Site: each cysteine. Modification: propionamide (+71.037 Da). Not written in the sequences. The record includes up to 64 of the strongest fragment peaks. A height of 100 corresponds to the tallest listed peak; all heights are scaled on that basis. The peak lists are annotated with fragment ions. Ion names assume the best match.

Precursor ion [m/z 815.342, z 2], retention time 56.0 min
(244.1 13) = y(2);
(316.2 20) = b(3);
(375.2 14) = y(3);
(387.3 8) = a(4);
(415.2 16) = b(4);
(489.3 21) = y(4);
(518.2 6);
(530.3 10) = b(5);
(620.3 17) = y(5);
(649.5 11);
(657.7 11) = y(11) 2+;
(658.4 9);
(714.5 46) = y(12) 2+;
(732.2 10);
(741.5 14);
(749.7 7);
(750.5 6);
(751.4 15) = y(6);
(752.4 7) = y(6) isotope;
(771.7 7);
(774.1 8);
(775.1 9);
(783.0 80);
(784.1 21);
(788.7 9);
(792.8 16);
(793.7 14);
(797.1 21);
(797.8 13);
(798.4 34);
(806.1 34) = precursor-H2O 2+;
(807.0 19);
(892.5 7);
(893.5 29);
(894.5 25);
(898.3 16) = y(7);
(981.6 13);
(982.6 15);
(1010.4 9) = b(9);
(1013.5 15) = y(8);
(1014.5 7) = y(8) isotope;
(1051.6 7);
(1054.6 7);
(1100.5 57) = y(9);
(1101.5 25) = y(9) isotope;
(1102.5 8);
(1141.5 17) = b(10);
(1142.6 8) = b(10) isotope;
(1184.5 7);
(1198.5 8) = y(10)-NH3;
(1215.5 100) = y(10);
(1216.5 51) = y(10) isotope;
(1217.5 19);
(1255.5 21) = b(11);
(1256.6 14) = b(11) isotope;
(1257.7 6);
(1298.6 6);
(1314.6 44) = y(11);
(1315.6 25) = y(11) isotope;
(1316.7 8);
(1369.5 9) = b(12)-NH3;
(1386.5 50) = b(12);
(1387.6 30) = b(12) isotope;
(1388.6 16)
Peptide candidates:
* MAIVDSDM[Oxidation]MMNMPK | 95%
* MAIVDSDMM[Oxidation]MNMPK | 5%
PTMs: oxidation on M8
Intensity explained: 60%
Bonds covered: 11 of 13
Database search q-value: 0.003
Protein match: Aldehyde-alcohol dehydrogenase (adhE1, Q184F6)
Residues: 635-648
Taxon: Clostridioides difficile
Order not shown by the fragments: M1-A2, P13-K14

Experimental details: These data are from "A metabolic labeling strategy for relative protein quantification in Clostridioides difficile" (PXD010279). The sample originates from Clostridioides difficile 630. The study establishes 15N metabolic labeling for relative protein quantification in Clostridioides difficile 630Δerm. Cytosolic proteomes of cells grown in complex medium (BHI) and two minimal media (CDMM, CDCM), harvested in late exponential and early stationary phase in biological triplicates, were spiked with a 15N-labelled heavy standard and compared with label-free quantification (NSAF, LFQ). Cytosolic protein from sonicated cells, 14N sample mixed 1:1 with 15N heavy standard, SDS-PAGE with 10 gel slices, in-gel trypsin digestion, iRT peptides; nanoLC C18 80 min gradient, LTQ Orbitrap Velos Pro, top-20 DDA. Sample details: strain: 630Δerm; material: cells; extract: cytosolic protein fraction; medium: brain heart infusion (BHI) complex medium; time: late exponential phase; internal standard: 15N-labelled cells grown on 15N-CDCM. The digest was prepared with trypsin. Note that the data were acquired on LTQ Orbitrap Velos with CID fragmentation. MS2 resolution: low (0.5 m/z tolerance).